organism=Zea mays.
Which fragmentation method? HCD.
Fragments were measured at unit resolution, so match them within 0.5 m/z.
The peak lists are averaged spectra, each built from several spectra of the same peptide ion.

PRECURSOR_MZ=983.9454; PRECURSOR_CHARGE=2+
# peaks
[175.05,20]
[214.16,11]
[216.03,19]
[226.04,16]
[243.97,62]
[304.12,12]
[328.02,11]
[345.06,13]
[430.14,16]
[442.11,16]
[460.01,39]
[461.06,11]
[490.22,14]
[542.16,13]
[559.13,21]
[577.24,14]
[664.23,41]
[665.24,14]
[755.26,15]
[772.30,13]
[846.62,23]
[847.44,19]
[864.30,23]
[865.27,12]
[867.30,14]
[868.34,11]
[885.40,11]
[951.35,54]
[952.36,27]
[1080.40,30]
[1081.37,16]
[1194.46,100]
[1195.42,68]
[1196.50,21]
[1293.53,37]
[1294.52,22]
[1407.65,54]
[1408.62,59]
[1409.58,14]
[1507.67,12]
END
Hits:
#1 NETDVNVN[+0.9840]ESSLSSSVER - probable, 85%
#2 NETDVN[+0.9840]VNESSLSSSVER - outside chance, 10%
These differ only in where the modification sits.
Theoretical neutral mass: 1965.8763 Da
Share of listed intensity explained: 71%
Backbone bonds with an ion: 14 of 17
Residues whose order the peaks leave open: N1-E2, S11-L12, S15-V16
Interpreted peaks under the best match: 1195.42 [y(11)], 243.97 [b(2)], 1408.62 [y(13)], 951.35 [y(9)], 664.23 [y(6)], 460.01 [b(4)], 1080.40 [y(10)], 952.36 [y(9) iso1], 864.30 [y(8)], 1294.52 [y(12)], 559.13 [b(5)], 1196.50 [y(11) iso1], 175.05 [y(1)], 216.03 [a(2)], 226.04 [b(2)-H2O], 442.11 [b(4)-H2O], 1081.37 [y(10) iso1], 755.26 [b(7)-NH3], 490.22 [y(4)], 577.24 [y(5)], 1409.58 [y(13) iso1], 665.24 [y(6) iso1], 542.16 [b(5)-NH3], 772.30 [b(7)], 345.06 [b(3)], 865.27 [y(8) iso1], 1507.67 [y(14)], 304.12 [y(2)], 461.06 [b(4) iso1], 328.02 [b(3)-NH3]